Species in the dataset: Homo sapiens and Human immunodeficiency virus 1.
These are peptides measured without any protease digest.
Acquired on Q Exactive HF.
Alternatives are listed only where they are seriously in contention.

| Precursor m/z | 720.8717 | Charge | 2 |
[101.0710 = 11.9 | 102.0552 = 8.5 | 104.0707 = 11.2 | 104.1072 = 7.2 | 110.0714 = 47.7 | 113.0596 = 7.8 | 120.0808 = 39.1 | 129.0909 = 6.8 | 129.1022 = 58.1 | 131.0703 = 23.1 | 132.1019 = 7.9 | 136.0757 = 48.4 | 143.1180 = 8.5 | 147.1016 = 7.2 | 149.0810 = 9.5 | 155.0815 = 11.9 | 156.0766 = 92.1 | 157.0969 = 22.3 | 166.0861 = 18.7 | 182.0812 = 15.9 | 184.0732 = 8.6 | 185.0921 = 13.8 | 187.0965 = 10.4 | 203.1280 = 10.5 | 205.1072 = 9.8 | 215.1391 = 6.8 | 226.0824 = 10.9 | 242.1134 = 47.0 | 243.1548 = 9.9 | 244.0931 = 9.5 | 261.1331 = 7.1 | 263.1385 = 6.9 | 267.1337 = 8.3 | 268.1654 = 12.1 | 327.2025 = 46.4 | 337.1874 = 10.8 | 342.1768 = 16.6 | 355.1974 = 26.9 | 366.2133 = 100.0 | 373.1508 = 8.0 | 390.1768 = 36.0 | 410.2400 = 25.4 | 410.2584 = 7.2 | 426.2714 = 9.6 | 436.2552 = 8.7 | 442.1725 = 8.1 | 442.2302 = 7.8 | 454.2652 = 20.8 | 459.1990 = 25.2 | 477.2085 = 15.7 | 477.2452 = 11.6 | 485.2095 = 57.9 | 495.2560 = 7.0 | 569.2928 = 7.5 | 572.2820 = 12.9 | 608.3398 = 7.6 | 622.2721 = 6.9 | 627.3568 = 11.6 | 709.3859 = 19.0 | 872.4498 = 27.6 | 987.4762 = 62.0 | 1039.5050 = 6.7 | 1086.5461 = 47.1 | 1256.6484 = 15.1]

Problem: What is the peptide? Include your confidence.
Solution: SPGLVDYTLEPLH
Certainty: 0.99
Also possible: none close

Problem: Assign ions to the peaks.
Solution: 102.0552 immonium E; 110.0714 immonium H; 136.0757 immonium Y; 155.0815 PG internal; 156.0766 y(1); 157.0969 a(2); 185.0921 b(2); 215.1391 TL internal; 242.1134 b(3); 268.1654 PGL internal; 327.2025 a(4); 337.1874 b(4)-H2O; 355.1974 b(4); 366.2133 y(3); 426.2714 a(5); 436.2552 b(5)-H2O; 454.2652 b(5); 477.2452 y(4)-H2O; 495.2560 y(4); 569.2928 b(6); 608.3398 y(5); 709.3859 y(6); 872.4498 y(7); 987.4762 y(8); 1086.5461 y(9); 1256.6484 y(11)

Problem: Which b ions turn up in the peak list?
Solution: b2, b3, b4, b5 and b6.

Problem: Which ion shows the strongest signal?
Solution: m/z 366.2133 corresponds to y(3), i.e. the last 3 residues (PLH), charge 1+.

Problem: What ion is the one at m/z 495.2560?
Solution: m/z: 495.2560 | Ion: y(4) | Description: the last 4 residues (EPLH), charge 1+